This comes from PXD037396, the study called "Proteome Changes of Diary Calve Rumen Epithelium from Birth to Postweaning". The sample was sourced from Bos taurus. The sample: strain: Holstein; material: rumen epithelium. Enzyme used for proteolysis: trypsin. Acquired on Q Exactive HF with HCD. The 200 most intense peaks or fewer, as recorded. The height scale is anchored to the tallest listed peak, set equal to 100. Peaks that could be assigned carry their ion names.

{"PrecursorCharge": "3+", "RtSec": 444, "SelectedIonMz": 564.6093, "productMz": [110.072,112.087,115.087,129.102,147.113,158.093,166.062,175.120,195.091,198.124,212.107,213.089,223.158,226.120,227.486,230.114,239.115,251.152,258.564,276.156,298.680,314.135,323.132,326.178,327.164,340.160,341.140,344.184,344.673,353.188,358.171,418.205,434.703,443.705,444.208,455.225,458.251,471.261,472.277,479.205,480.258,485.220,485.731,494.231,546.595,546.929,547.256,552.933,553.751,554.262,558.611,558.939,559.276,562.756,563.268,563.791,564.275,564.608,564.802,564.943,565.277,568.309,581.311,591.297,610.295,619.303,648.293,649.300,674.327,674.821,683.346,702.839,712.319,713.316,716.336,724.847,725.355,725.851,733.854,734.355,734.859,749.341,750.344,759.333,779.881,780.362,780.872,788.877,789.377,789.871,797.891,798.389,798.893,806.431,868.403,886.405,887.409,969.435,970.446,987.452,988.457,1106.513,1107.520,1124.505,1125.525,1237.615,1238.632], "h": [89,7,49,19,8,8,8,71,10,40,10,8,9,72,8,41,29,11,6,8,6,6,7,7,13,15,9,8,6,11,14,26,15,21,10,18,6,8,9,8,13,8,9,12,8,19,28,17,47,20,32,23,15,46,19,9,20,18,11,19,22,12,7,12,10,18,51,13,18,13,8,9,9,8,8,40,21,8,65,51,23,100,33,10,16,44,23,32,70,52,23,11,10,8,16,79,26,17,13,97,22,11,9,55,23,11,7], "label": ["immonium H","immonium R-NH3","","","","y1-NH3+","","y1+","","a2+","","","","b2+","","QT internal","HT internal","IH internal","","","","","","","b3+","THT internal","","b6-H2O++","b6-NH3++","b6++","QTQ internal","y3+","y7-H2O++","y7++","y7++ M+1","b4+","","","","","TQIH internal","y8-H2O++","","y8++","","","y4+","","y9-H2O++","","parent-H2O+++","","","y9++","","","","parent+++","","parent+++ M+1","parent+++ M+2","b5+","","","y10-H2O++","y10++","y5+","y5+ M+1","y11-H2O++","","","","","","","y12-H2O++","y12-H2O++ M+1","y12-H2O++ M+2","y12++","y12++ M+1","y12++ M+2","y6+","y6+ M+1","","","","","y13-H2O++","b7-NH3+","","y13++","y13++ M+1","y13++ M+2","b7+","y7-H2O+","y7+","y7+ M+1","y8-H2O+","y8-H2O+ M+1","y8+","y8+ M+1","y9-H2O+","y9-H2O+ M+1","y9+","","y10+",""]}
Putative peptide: PQTQIHTHTTEQDR
Estimated probability: 0.99
Mods: none; Intensity explained: 73%; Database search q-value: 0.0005; Observed mass: 1690.806 Da; Stretches of unproven order: Q12-D13